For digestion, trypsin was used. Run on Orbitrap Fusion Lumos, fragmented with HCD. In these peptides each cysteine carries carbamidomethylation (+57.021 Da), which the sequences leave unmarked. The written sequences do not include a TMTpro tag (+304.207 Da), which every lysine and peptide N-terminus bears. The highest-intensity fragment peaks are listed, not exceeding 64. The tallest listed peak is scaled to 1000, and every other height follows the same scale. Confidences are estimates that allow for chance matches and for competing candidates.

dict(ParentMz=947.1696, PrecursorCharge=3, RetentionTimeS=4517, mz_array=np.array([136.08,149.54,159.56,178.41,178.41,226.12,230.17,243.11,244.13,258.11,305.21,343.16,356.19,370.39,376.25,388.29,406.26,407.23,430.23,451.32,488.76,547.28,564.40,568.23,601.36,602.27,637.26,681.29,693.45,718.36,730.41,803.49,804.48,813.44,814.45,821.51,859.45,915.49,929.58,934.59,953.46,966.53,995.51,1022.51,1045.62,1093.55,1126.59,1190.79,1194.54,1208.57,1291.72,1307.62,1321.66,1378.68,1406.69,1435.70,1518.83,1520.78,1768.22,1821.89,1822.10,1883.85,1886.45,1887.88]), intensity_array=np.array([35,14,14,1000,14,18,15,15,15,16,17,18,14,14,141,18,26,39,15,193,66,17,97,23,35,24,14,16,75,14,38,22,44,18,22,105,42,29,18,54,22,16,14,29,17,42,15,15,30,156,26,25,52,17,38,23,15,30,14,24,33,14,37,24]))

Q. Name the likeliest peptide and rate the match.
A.
* APQET(fo)YADIGGLDNQIQEIK (0.90)

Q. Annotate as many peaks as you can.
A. 136.08 -> immonium Y; 226.12 -> internal PQ; 243.11 -> internal NQ; 258.11 -> internal QE; 305.21 -> cleaved tag; 343.16 -> internal LDN; 356.19 -> internal NQI; 376.25 -> b1; 451.32 -> y1; 564.40 -> y2; 601.36 -> b3; 693.45 -> y3; 730.41 -> b4; 803.49 -> y4-H2O; 804.48 -> y4-NH3; 821.51 -> y4; 859.45 -> b5; 934.59 -> y5; 1022.51 -> b6; 1045.62 -> y6-NH3; 1093.55 -> b7; 1208.57 -> b8; 1291.72 -> y8; 1321.66 -> b9; 1378.68 -> b10; 1435.70 -> b11; 1518.83 -> y11

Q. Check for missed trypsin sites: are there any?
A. Missed sites: 0.

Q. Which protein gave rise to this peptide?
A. 26S proteasome regulatory subunit 4 (PSMC1, P62191), residues 179 to 198.

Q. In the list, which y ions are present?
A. y1, y2, y3, y4, y5, y8 and y11.